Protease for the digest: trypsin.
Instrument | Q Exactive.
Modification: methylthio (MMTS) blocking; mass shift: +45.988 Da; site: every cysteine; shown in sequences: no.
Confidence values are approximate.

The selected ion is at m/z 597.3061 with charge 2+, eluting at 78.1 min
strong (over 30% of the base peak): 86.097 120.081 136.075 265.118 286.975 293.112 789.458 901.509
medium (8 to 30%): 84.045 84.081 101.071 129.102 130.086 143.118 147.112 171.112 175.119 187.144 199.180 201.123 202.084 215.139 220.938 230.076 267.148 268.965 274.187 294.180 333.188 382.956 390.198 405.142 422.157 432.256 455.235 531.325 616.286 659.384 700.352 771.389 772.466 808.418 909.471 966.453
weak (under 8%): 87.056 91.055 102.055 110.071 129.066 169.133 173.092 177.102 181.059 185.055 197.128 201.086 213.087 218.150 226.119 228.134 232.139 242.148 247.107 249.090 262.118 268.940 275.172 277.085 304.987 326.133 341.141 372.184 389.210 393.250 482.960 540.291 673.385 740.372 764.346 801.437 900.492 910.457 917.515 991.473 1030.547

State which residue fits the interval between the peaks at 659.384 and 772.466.
It works out to 113.082, which fits leucine or isoleucine (L/I) (residue mass 113.084).

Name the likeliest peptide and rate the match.
YEELQVTVGR (highly likely)

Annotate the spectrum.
{"E-H2O immonium": 84.045, "L/I immonium": 86.097, "Q immonium": 101.071, "E immonium": 102.055, "Y immonium": 136.075, "y1": 175.119, "y2": 232.139, "a2": 265.118, "b2": 293.112, "b3": 422.157, "y4": 432.256, "y5": 531.325, "y6": 659.384, "y7": 772.466, "y8": 901.509, "y9": 1030.547}
Probably mixed in: M(ox)EQPFLVGTR (2+, m/z 597.30): b2 277.085, y3 333.188, b3 405.142, y7 789.458, y8 917.515